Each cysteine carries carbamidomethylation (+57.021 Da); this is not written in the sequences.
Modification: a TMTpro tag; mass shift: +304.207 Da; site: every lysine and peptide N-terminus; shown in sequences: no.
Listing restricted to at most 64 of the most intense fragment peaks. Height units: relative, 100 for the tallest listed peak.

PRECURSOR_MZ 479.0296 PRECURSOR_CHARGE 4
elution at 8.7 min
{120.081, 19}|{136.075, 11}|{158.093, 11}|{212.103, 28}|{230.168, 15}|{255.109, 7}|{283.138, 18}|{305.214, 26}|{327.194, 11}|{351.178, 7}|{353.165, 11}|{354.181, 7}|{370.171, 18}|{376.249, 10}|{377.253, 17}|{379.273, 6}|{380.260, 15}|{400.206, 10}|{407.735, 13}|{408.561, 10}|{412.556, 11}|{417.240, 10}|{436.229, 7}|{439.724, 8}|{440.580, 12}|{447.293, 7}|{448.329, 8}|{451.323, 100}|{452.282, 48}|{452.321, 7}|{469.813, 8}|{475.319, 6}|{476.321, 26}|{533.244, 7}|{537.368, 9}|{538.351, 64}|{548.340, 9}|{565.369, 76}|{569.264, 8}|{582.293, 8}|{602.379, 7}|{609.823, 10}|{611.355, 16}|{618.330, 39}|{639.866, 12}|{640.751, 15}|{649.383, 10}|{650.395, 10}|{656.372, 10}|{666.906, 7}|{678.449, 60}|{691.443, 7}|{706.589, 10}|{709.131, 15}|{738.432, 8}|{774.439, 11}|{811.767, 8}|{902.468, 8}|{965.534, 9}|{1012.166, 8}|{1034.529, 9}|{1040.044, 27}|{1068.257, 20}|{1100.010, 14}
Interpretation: FLIPNASQAESK
ID confidence: 99%
Not ruled out: none
Modifications: only the fixed ones
Chemical formula: C74[13C]14H143N17[15N]4O25
Precursor mass error: -1.2 ppm
Matched intensity: 50%
Bond coverage: 6 of 11
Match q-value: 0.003
Protein: 14-3-3 protein zeta/delta (YWHAZ, P63104)
Location: 104-115
Protein's organism: Homo sapiens
Order not shown by the fragments: P4-Q8, A9-E10
Annotated peaks: 120.081 (imm(F)), 212.103 (PN internal), 283.138 (PNA internal), 305.214 (cleaved tag), 370.171 (PNAS internal), 451.323 (y1), 452.282 (b1), 537.368 (a2), 538.351 (y2), 565.369 (b2), 569.264 (PNASQA internal), 618.330 (y9^2+), 649.383 (y3-18), 678.449 (b3), 738.432 (y4)

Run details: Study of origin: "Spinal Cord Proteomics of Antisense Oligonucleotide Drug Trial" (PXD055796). Sample source (organism): Homo sapiens. Digestion protease: trypsin. Data were collected with HCD fragmentation on Orbitrap Astral.